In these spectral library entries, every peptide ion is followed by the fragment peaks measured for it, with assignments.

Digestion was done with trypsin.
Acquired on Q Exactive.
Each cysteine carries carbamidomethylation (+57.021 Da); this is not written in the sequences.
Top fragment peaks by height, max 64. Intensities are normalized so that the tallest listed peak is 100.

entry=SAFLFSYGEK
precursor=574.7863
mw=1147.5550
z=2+
#M/Z|Rel. Int.|annotation
84.0813|4|Imm-K-NH3
86.0972|20|Imm-L/I
87.0558|2|
110.0719|7|
115.0870|9|
120.0813|100|Imm-F
129.1024|6|y1-H2O+
130.0868|3|y1-NH3+
136.0759|6|Imm-Y
143.0815|8|
147.1132|9|y1+
159.0767|9|b2+
159.0919|2|
173.1290|2|
191.1183|3|int(AF-CO)
201.1234|3|
203.1031|2|
207.1130|6|int(FS-CO)
217.0976|2|int(FS-H2O)
219.1132|2|int(AF)
233.1650|12|int(FL-CO)
235.1080|6|int(FS)
240.1352|2|
245.1292|3|
258.1461|2|y2-H2O+
260.1970|5|
261.1239|4|
261.1599|20|int(FL)
276.1567|2|y2+
288.1353|2|b3-H2O+
301.1146|4|
306.1451|9|b3+
325.1884|2|
329.1470|3|
330.1824|2|int(LFS-H2O)
333.1770|11|y3+
348.1922|2|int(LFS)
350.1367|2|int(YGE)
359.1729|2|
359.2655|2|
372.1892|3|
377.1827|2|
380.1612|2|
387.0259|2|
400.1832|4|
468.2465|2|
473.3091|5|
496.2404|14|y4+
513.2690|3|
565.2655|2|y5-H2O+
582.2902|3|
583.2728|19|y5+
588.3361|7|
600.3013|3|
602.3878|2|
659.3723|21|
730.3412|44|y6+
731.4275|2|
772.4560|14|
843.4257|19|y7+
859.4901|26|
869.4776|2|
990.4916|11|y8+
1006.5595|5|
How sure: very strong

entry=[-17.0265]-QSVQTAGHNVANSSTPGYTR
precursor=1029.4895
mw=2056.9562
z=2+
#M/Z|Rel. Int.|annotation
175.1195|3|y1+
184.0971|1|
195.0881|2|int(GH)
212.1034|2|
221.2856|2|
228.1360|2|int(VQ)
240.1902|2|
252.1104|2|int(HN)
252.8704|2|
276.1672|4|y2+
289.2483|2|
298.1405|2|b3+
302.8981|2|
309.1292|3|int(GHN)
328.4280|2|
390.1254|2|
390.1677|19|
396.6797|3|
426.1996|7|b4+
443.4836|2|
481.2142|3|
509.2374|23|b5-H2O+
527.2487|9|b5+
576.2813|12|y5-NH3+
580.2766|12|b6-H2O+
593.3060|50|y5+
605.2502|3|
645.8165|3|
694.3538|3|y6+
713.7504|3|
730.8480|3|y14++
764.3715|12|a8+
766.3711|4|y15++
781.3866|8|y7+
792.3646|9|b8+
816.8931|4|y16++
868.4161|18|y8+
878.4029|3|
906.4081|21|b9+
949.4611|3|
982.4620|24|y9+
987.4838|6|
1005.4730|14|b10+
1011.9764|5|
1013.4648|5|
1053.4979|61|y10+
1055.5043|4|
1076.5110|5|b11+
1152.5648|32|y11+
1190.5479|5|b12+
1250.5864|4|
1266.6147|54|y12+
1268.6057|6|
1277.5864|9|b13+
1403.6626|32|y13+
1460.6849|39|y14+
1531.7168|9|y15+
1532.7468|6|
1560.5533|9|
1560.8057|16|
1632.7670|17|y16+
1743.8160|10|y17-NH3+
2040.9435|28|
2057.9619|100|precursor+
How sure: very strong

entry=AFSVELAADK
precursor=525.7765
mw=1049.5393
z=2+
#M/Z|Rel. Int.|annotation
101.0659|9|
104.0527|2|
110.0714|5|
120.0805|100|Imm-F
127.0497|3|
129.1019|13|y1-H2O+
130.0650|4|
130.0860|9|y1-NH3+
136.0751|2|
141.1020|4|
143.1177|1|
147.1123|15|y1+
159.1124|15|int(SV-CO)
169.0969|2|int(SV-H2O)
172.0709|3|
175.1184|1|
183.1118|1|
185.1279|3|int(LA)
186.0867|1|
187.1075|10|int(SV)
191.1172|55|a2+
201.1221|1|int(VE-CO)
205.1007|3|
215.1385|4|
219.1122|13|b2+
225.1226|1|
229.1171|4|int(VE)
235.1059|3|int(FS)
240.1334|2|
244.1300|2|y2-H2O+
255.1072|2|
257.1241|7|
262.1383|11|y2+
268.1642|1|
278.1519|2|a3+
288.1322|6|b3-H2O+
296.1589|3|int(ELA-H2O)
298.1378|2|
306.1447|3|b3+
314.1691|3|int(ELA)
316.1493|10|y3-NH3+
317.1760|6|
333.1758|13|y3+
335.1734|5|
342.2034|2|int(VEL)
359.1341|1|
371.1911|2|int(LAAD)
404.2129|17|y4+
429.2325|4|int(SVEL)
442.3478|1|
451.2277|2|
482.2590|3|
485.2590|4|
487.2090|1|
517.2979|8|y5+
521.2537|8|
623.3449|2|
636.2762|3|
646.3377|16|y6+
745.4046|5|y7+
749.3726|1|
832.4376|19|y8+
834.4530|1|
921.4271|2|
How sure: very strong